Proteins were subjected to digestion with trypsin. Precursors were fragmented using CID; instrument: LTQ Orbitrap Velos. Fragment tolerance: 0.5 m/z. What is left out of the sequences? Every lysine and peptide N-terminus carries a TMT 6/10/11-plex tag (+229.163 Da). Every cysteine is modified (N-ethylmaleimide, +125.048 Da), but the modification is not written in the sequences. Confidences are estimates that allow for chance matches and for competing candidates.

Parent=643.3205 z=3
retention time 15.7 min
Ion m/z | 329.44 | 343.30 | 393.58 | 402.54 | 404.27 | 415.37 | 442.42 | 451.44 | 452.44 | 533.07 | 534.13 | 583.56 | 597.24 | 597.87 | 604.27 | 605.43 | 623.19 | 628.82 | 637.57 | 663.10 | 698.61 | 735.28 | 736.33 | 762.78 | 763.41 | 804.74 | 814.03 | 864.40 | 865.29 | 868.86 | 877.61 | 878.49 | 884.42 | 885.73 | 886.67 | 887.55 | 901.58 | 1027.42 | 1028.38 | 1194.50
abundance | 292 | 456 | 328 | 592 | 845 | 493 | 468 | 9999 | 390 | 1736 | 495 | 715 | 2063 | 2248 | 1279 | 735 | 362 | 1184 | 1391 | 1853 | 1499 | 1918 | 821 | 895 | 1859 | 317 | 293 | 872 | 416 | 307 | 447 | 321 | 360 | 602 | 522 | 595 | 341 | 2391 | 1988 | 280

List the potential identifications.
  RVAETDYEMAETQR - very strong

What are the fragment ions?
* 343.30 = b4^2+
* 404.27 = y3
* 451.44 = b6^2+
* 533.07 = b7^2+ or y4
* 597.24 = b8^2+
* 604.27 = y5
* 637.57 = p-H2O^3+
* 663.10 = b9^2+
* 698.61 = b10^2+
* 735.28 = y6
* 736.33 = y6 M+1
* 762.78 = b11^2+ or y13-H2O^2+
* 864.40 = y7
* 865.29 = y7 M+1
* 877.61 = b13^2+
* 884.42 = b6-NH3
* 901.58 = b6
* 1027.42 = y8
* 1028.38 = y8 M+1

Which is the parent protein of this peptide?
Neurofibromin PH domain-containing protein (Nf1, Q3TYD2), residues 777 to 790.

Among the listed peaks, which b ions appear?
b4, b6, b8, b9, b10 and b13.

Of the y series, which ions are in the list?
y3, y5, y6, y7 and y8.